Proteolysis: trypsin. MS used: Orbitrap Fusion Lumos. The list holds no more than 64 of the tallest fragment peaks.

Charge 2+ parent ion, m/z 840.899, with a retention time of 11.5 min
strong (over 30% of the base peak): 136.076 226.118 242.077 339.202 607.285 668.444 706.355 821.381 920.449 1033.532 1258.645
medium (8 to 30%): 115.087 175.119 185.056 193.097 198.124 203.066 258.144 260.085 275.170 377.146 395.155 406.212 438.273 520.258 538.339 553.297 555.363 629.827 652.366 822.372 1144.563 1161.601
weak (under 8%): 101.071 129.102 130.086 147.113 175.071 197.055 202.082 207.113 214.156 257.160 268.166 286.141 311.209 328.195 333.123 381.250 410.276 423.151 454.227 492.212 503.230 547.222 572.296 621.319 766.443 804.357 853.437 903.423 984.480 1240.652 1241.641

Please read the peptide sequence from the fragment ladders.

Precursor (2+) at m/z 840.899: neutral mass 1679.783 Da.

The y ions, taken from the C-terminus, build up from water plus a proton (19.018):
y1 147.113: +128.095 = K
y2 275.170: +128.057 = Q
y3 406.212: +131.042 = M
y4 520.258: +114.046 = N
y5 607.285: +87.027 = S
y6 706.355: +99.070 = V
y7 821.381: +115.026 = D
y8 920.449: +99.068 = V
y9 1033.532: +113.083 = L/I
y10 1161.601: +128.069 = Q
y11 1258.645: +97.044 = P
What remains between the final y ion and the whole peptide (MH+)? 422.15 = a stretch of undetermined residues

b ions: N-terminus first, starting mass one proton (1.007):
b2 203.066: +202.059 = a gap consistent with A + M, or D + S
b3 260.085: +57.019 = G
b4 423.151: +163.066 = Y

That gives (202.059 Da)GYPQLVDVSNMQK; these steps do not settle the rest. L is written for L/I.

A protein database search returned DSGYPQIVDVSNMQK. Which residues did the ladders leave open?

The gap of 202.059 is DS, calculated 202.059.
Calculated mass 1679.782 Da; observed 1679.783 Da.

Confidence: very high, 99%
Assigned peaks: 226.118 -> internal PQ, 1258.645 -> y(11), 136.076 -> Y immonium, 242.077 -> b(3)-H2O, 920.449 -> y(8), 1033.532 -> y(9), 339.202 -> internal PQI, 821.381 -> y(7), 607.285 -> y(5), 706.355 -> y(6), 553.297 -> internal PQIVD, 395.155 -> a(4), 185.056 -> b(2)-H2O, 629.827 -> y(11) 2+, 260.085 -> b(3), 438.273 -> internal PQIV, 520.258 -> y(4), 258.144 -> y(2)-NH3, 1144.563 -> y(10)-NH3, 406.212 -> y(3), 1161.601 -> y(10), 203.066 -> b(2), 652.366 -> internal PQIVDV, 275.170 -> y(2), 198.124 -> internal PQ-CO, 621.319 -> y(11)-NH3 2+, 129.102 -> y(1)-H2O, 423.151 -> b(4), 147.113 -> y(1), 175.071 -> a(2), 572.296 -> y(10)-H2O 2+, 503.230 -> y(4)-NH3, 333.123 -> internal SNM, 257.160 -> y(2)-H2O, 202.082 -> internal SN, 804.357 -> y(7)-NH3, 101.071 -> Q immonium, 903.423 -> y(8)-NH3, 130.086 -> y(1)-NH3